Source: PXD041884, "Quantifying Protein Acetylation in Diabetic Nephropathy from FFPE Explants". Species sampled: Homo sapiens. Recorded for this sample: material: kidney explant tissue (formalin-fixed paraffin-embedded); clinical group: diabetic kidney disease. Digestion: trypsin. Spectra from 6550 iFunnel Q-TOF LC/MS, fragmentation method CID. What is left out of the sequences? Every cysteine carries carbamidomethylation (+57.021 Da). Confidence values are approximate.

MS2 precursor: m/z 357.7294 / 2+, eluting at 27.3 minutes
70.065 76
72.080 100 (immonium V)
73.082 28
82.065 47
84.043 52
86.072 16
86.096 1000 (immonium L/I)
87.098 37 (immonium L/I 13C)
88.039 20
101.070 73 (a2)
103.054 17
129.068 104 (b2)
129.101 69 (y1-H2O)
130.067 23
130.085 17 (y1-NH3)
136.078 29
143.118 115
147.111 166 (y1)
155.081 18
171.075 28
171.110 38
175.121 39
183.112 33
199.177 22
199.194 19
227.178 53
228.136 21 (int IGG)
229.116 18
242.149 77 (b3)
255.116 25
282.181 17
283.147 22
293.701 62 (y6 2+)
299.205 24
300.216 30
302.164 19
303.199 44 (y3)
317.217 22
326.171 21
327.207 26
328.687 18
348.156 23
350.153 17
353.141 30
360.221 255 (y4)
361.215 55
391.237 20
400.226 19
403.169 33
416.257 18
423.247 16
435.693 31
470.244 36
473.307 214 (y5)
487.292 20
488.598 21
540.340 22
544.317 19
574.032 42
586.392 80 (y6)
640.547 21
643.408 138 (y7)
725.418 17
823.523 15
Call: AGLIGGVK, 99%
Modified residues: none | Formula: C32H59N9O9 | Theoretical neutral mass: 713.4436 Da | Matched intensity: 64% | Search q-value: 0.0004 | Source protein: Aromatic-L-amino-acid decarboxylase (DDC, P20711) | Position in protein: 198-205 | Species: Homo sapiens | Order taken from the database: G6-V7